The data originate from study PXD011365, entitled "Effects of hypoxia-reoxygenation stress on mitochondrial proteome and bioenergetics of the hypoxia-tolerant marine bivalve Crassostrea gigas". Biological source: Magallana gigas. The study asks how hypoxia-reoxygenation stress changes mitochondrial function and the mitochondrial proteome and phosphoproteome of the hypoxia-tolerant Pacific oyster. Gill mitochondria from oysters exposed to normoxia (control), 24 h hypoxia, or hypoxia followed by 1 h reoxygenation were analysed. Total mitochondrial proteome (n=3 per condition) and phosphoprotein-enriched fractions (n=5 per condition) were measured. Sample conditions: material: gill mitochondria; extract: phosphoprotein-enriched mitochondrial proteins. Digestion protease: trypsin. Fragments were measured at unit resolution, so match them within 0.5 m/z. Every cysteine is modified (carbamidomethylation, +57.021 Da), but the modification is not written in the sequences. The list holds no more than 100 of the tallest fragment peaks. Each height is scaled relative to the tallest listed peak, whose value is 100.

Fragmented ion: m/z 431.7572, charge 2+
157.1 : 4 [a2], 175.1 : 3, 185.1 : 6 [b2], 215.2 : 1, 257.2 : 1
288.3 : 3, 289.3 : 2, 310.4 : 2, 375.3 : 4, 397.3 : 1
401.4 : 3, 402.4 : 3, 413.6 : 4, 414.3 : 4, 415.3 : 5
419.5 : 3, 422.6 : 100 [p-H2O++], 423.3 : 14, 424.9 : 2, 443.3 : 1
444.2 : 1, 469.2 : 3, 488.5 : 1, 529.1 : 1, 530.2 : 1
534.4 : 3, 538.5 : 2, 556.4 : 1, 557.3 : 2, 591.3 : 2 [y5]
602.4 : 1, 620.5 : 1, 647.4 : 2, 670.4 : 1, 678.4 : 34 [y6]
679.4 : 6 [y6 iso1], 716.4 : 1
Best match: ALSSLLMK, 80%
Observed mass: 861.500 Da